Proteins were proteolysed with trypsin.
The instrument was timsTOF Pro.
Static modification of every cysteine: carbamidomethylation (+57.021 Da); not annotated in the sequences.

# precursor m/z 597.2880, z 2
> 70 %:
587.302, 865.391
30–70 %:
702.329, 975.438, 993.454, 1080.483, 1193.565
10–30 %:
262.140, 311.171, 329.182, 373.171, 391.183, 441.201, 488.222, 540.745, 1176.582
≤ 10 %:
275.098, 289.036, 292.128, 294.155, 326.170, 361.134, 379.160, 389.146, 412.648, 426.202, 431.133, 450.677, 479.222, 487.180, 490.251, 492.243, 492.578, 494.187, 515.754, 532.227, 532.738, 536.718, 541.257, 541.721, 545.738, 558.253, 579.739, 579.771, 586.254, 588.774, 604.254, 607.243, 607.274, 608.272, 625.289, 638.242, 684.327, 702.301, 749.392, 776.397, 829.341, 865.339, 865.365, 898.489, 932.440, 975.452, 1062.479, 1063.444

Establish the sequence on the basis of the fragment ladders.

The precursor sits at m/z 597.2880 with charge 2+, so the neutral mass is 1192.561 Da.

y ladder from the C-terminus, baseline water + proton = 19.018:
y2 262.140: +243.122 = possibly D + K, or R + S (order not shown)
y3 391.183: +129.043 = E
y4 490.251: +99.068 = V
y5 587.302: +97.051 = P
y6 702.329: +115.027 = D
y7 865.391: +163.062 = Y
y8 993.454: +128.063 = Q
y9 1080.483: +87.029 = S
Delta (MH+ - last y): 113.09 = L/I

b series | from N-terminus | start H+ (1.007):
b? 329.182: +328.175 = a stretch of undetermined residues
b? 492.243: +163.061 = Y
b? 607.274: +115.031 = D
b? 932.440: +325.166 = a stretch of undetermined residues
Going from the last b ion to the whole peptide (MH+ minus water): 243.12 = possibly D + K, or G + W, or R + S (order not shown)

The steps fix LSQYDPVE(243.122 Da), where a mass stands for residues that they leave open. Mass does not tell L from I, so L stands for either.

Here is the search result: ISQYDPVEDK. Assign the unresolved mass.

Gap 243.122 -> DK (243.122)
Whole peptide: calculated 1192.561 Da, measured 1192.561.

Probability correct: 0.99
Identified fragments: 262.140 y2, 292.128 internal-QY, 294.155 y5^2+, 311.171 b3-H2O, 326.170 internal-PVE, 329.182 b3, 373.171 y3-H2O, 379.160 internal-SQY, 391.183 y3, 441.201 internal-DPVE, 488.222 y8-H2O^2+, 490.251 y4, 492.243 b4, 494.187 internal-SQYD, 532.227 y9-NH3^2+, 540.745 y9^2+, 587.302 y5, 588.774 parent-NH3^2+, 607.274 b5, 684.327 y6-H2O, 702.329 y6, 865.391 y7, 932.440 b8, 975.438 y8-H2O, 993.454 y8, 1062.479 y9-H2O, 1063.444 y9-NH3, 1080.483 y9, 1193.565 parent